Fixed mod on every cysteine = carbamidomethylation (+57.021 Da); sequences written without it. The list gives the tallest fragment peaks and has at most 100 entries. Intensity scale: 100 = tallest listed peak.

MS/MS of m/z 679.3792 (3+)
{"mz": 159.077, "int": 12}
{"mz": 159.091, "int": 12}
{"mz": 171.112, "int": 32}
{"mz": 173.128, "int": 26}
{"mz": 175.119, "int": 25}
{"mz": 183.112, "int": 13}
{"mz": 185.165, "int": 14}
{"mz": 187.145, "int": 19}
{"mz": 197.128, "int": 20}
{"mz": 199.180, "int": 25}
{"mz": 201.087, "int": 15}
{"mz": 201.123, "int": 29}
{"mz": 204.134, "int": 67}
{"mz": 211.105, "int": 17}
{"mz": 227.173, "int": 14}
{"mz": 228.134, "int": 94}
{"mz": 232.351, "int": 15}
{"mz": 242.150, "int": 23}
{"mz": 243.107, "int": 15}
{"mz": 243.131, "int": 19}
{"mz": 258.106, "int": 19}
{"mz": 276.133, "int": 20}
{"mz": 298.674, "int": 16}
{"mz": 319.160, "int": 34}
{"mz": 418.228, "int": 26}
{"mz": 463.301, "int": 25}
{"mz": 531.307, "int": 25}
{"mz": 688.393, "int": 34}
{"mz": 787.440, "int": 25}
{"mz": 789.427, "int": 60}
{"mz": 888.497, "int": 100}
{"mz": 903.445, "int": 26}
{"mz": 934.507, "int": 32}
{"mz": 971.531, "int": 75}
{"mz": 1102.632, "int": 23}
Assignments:
- internal VT-CO, 173.128
- internal VT-H2O, 183.112
- a2, 199.180
- internal VT, 201.123
- y2, 204.134
- b2, 227.173
- internal QI, 242.150
- internal FQ, 276.133
- y3, 319.160
- y4, 418.228
- b4, 463.301
- y5, 531.307
- y7, 787.440
- b7, 789.427
- b8, 888.497
- y8, 934.507
- b9-H2O, 971.531
- b10, 1102.632
Leading candidate: ILVHPDNVTIFQQIVDGK (confidence 99%)
Molecular formula: C93H150N24O27 | Monoisotopic mass: 2035.1102 Da | Mass error: +2.7 ppm | Intensity explained: 61% | Cleavages seen: 10 of 17 | Protein's organism: Pseudomonas aeruginosa | Order taken from the database: V3-H4, P5-N7, T9-I10, G17-K18

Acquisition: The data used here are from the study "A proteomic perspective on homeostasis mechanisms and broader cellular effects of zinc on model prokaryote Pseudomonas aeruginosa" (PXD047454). Origin (species): Pseudomonas aeruginosa PAO1. Sample conditions: material: cells; medium: M9 minimal medium; time: 16 h (mid-log phase). Peptides were produced with trypsin as the protease. Data acquired on Q Exactive.